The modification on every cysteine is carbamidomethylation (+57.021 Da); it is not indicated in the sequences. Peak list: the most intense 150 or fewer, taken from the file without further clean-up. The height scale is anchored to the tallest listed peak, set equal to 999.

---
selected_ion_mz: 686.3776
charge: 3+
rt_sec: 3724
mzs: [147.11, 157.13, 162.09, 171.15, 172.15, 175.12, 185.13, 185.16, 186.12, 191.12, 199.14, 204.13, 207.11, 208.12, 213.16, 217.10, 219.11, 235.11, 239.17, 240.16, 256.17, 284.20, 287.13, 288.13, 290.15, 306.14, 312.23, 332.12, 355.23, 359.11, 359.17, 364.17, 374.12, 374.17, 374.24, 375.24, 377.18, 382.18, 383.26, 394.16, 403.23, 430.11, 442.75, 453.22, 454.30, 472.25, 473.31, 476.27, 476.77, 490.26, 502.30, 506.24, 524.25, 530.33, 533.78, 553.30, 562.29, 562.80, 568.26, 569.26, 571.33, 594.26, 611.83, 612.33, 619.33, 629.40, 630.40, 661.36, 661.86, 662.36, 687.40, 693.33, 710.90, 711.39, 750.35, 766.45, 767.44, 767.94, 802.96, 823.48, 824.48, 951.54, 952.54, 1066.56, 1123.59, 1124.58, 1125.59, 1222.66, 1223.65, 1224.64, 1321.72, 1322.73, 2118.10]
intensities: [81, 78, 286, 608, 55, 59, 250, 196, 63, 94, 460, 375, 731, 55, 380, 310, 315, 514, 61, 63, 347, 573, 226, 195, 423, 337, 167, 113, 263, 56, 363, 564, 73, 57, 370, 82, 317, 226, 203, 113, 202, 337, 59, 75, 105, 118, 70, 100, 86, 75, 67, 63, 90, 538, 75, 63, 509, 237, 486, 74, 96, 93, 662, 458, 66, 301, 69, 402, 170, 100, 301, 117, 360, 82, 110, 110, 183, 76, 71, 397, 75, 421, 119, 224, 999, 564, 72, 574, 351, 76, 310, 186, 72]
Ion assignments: 147.11 y1, 204.13 y2, 374.24 y4, 473.31 y5, 530.33 y6, 629.40 y7, 766.45 y8, 823.48 y9, 951.54 y11, 476.27 y11(2+), 1066.56 y12, 533.78 y12(2+), 1123.59 y13, 562.29 y13(2+), 1222.66 y14, 611.83 y14(2+), 1321.72 y15, 661.36 y15(2+), 710.90 y16(2+), 767.44 y17(2+), 802.96 y18(2+), 235.11 b2, 382.18 b3, 453.22 b4, 524.25 b5, 186.12 y2-H2O, 553.30 y13-H2O(2+), 217.10 b2-H2O, 364.17 b3-H2O, 506.24 b5-H2O, 619.33 b6-H2O, 207.11 a2, 157.13 int AL-CO, 171.15 int VV-CO, 185.13 int AL, 185.16 int LV-CO, 191.12 int FA-CO, 199.14 int VV, 213.16 int LV, 219.11 int FA, 256.17 int AAL, 284.20 int ALV, 288.13 int SFA-H2O, 290.15 int FAA, 306.14 int SFA, 312.23 int LVV, 355.23 int AALV, 377.18 int SFAA, 383.26 int ALVV, 403.23 int FAAL, 172.15 int VV-CO isotope, 208.12 a2 isotope, 375.24 y4 isotope, 476.77 y11(2+) isotope, 562.80 y13(2+) isotope, 612.33 y14(2+) isotope, 630.40 y7 isotope, 661.86 y15(2+) isotope, 662.36 y15(2+) 2nd isotope, 767.94 y17(2+) isotope, 824.48 y9 isotope, 952.54 y11 isotope, 1124.58 y13 isotope, 1125.59 y13 2nd isotope, 1223.65 y14 isotope, 1322.73 y15 isotope
Suggested sequence: FSFAALVVVGDGAGHVGVGLGK
Match confidence: very strong
Not ruled out: none found
Formula: C95H149N25O26 | Error: +0.2 ppm | Share of listed intensity explained: 83% | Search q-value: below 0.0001 | Source protein: Small ribosomal subunit protein uS5 (rpsE, Q1D758) | Residues: 32-53 | Organism: Myxococcus xanthus | Residues the ladder does not order: F1-S2, G12-A13, G19-L20

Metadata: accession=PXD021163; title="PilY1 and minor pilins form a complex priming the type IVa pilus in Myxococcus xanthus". Species: Myxococcus xanthus DK 1622. The sample: strain: DK1622 derivative. Digestion enzyme: trypsin. Instrument | Q Exactive.